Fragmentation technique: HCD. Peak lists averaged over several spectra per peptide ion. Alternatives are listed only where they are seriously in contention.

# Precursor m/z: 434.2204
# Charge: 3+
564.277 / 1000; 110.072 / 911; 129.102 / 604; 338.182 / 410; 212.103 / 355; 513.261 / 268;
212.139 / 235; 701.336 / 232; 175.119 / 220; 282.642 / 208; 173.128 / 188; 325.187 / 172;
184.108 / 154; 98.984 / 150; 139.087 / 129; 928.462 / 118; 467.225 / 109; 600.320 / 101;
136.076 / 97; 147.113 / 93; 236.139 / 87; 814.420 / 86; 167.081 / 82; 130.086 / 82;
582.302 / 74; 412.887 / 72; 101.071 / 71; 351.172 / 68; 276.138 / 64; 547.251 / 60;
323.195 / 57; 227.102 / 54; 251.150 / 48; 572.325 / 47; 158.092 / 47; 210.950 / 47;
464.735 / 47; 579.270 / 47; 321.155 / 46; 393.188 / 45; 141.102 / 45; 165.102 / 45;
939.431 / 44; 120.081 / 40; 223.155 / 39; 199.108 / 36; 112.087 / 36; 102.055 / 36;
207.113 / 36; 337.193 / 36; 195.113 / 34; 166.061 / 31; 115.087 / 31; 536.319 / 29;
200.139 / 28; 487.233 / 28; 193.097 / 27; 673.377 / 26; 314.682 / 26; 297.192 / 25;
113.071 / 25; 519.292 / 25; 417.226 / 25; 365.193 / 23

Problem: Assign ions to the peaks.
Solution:
Imm-E 102.055
Imm-H 110.072
Imm-R-NH3 112.087
Imm-Y 136.076
y1-NH3 158.092
y1 175.119
internal PN-CO 184.108
internal PE-CO 199.108
internal PN 212.103
b2-CH4SO 212.139
internal IH-CO 223.155
internal PE 227.102
internal IH 251.150
b2 276.138
y4²⁺ 282.642
y2-NH3 321.155
internal PNI 325.187
y2 338.182
y5²⁺ 351.172
internal NIH 365.193
p-CH4SO³⁺ 412.887
y7²⁺ 464.735
y3 467.225
b4 487.233
y8²⁺ 513.261
b5-CH4SO 536.319
y4-NH3 547.251
y4 564.277
a5 572.325
b5-H2O 582.302
b5 600.320
b6-CH4SO 673.377
y5 701.336
y6 814.420
y7 928.462

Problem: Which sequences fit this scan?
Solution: {"M[Oxidation]KPNIHPEYR": "very strong"}